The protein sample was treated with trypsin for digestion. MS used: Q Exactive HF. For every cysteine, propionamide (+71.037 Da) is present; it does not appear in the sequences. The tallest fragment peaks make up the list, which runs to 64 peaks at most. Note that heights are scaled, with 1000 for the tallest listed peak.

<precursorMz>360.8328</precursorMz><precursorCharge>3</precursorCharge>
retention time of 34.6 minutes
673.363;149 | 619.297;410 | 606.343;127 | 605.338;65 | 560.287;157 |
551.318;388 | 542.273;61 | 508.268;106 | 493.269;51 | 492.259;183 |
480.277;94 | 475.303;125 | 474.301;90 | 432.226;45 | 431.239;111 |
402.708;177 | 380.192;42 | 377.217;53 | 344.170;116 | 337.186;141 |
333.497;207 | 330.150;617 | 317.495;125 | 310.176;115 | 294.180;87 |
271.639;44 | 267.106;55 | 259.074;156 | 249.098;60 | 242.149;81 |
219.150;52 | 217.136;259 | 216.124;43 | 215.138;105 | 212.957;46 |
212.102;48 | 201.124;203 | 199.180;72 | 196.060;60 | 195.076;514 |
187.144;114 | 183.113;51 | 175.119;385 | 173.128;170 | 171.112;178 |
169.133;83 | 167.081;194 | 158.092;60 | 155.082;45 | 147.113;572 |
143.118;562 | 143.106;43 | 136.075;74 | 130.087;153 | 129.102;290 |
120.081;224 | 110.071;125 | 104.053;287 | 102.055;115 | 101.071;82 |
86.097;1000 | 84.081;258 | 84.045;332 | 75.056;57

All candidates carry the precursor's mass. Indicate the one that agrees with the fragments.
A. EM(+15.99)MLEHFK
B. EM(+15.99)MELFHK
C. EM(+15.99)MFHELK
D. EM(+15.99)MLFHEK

Option A. Matched b and y fragment ions: 8 for A, 6 for B, 4 for C and 5 for D.

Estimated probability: 0.98
Matched peaks: 86.10 is L/I immonium; 147.11 is y1; 84.05 is E-18 immonium; 129.10 is y1-18; 104.05 is M immonium; 84.08 is K-17 immonium; 120.08 is F immonium; 402.71 is y6(2+); 560.29 is y4; 259.07 is b2-18; 130.09 is y1-17; 673.36 is y5; 337.19 is y5(2+); 110.07 is H immonium; 102.06 is a1; 431.24 is y3; 294.18 is y2; 542.27 is y4-18; 271.64 is y4-18(2+); 216.12 is y3(2+); 380.19 is internal LEH